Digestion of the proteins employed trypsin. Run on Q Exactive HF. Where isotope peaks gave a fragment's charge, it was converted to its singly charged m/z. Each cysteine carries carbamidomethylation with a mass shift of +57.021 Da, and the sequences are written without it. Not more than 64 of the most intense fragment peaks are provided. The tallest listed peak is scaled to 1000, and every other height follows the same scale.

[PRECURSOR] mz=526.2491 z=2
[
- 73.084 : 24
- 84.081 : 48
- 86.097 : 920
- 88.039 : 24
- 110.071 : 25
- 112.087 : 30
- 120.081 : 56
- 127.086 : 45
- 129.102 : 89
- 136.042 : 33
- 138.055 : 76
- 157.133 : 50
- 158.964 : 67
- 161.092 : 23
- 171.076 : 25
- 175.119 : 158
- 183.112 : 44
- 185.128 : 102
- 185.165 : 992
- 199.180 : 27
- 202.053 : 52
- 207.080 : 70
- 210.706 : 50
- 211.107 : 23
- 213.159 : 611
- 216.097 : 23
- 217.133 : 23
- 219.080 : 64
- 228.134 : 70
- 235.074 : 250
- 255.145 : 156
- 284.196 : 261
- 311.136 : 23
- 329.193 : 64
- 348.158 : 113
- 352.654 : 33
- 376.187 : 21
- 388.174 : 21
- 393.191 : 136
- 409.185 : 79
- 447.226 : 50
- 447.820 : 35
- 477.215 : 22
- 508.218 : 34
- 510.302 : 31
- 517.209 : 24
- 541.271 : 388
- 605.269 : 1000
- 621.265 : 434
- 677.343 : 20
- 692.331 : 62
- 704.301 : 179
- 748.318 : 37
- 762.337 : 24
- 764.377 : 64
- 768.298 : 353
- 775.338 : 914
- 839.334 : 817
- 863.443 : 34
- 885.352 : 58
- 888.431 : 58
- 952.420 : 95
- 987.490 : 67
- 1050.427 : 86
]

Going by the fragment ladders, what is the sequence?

With m/z 526.2491 and charge 2+, the precursor has a neutral mass of 1050.484 Da.

For the y series, read from the C-terminus and start from water plus a proton (19.018):
y1 175.119: +156.101 = R
y3 393.191: +218.072 = possibly A + M(+15.99), or M + S (order not shown)
y4 508.218: +115.027 = D
y5 605.269: +97.051 = P
y6 768.298: +163.029 = M(+31.99)
y7 839.334: +71.036 = A
y8 952.420: +113.086 = L/I
Taking the last y ion from MH+ leaves 99.07 = V

Reading the b ions from the N-terminus, with a proton (1.007) as the start:
b2 213.159: +212.152 = possibly L/I + V (order not shown)
b3 284.196: +71.037 = A
b4 447.226: +163.030 = M(+31.99)

That gives VLAM[Dioxidation]PD[218.072 Da]R; these steps do not settle the rest. Any L could be I.

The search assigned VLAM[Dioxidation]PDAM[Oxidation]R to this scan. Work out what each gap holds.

218.072 = AM[Oxidation] (calculated 218.073)
Calculated mass 1050.484 Da; observed 1050.484 Da.

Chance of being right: 90%
Fragment annotation: Imm-L/I at 86.097; Imm-D at 88.039; Imm-R-NH3 at 112.087; int. LA-CO at 157.133; y1 at 175.119; int. LA at 185.128; a2 at 185.165; int. AM[Dioxidation]-CO at 207.080; b2 at 213.159; int. AM[Oxidation] at 219.080; int. AM[Dioxidation] at 235.074; b3 at 284.196; y3-CH4SO at 329.193; int. LAM[Dioxidation] at 348.158; y3 at 393.191; b4 at 447.226; y4 at 508.218; y5-CH4SO at 541.271; y5 at 605.269; y6-CH4SO at 704.301; y6 at 768.298; y7-CH4SO at 775.338; y7 at 839.334; y8 at 952.420